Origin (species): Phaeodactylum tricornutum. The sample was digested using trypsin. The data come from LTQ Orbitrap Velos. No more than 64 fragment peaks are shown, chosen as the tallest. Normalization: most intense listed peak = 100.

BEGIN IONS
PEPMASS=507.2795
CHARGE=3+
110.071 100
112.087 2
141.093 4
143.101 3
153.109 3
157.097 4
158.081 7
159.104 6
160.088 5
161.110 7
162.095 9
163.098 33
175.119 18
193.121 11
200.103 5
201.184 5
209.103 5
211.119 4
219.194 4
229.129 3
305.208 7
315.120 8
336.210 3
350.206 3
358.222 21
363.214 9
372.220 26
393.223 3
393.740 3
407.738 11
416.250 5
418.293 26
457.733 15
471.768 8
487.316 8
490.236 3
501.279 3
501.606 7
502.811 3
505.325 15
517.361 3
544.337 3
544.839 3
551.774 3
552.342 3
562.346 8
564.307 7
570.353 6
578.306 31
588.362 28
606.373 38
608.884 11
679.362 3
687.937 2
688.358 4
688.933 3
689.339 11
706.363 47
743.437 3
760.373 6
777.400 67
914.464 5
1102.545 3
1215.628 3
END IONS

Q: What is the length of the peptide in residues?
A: 11 amino acid residues.

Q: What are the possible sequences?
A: [iTRAQ8plex]-LSTHAQANFAR
Conf.: very high

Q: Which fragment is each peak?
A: 110.071 -> imm(H) | 112.087 -> imm(R-NH3) | 175.119 -> y1 | 200.103 -> int(AQ) | 209.103 -> int(HA) | 229.129 -> y2-NH3 | 363.214 -> b4-H2O^2 | 372.220 -> b4^2 | 393.223 -> y3 | 407.738 -> b5^2 | 418.293 -> b1 | 457.733 -> y8^2 | 471.768 -> b6^2 | 487.316 -> b2-H2O | 490.236 -> y4-NH3 | 501.279 -> precursor-H2O^3 | 501.606 -> precursor-NH3^3 | 505.325 -> b2 | 551.774 -> y10^2 | 564.307 -> b8^2 | 578.306 -> y5 | 588.362 -> b3-H2O | 606.373 -> b3 | 689.339 -> y6-NH3 | 706.363 -> y6 | 743.437 -> b4 | 760.373 -> y7-NH3 | 777.400 -> y7 | 914.464 -> y8 | 1102.545 -> y10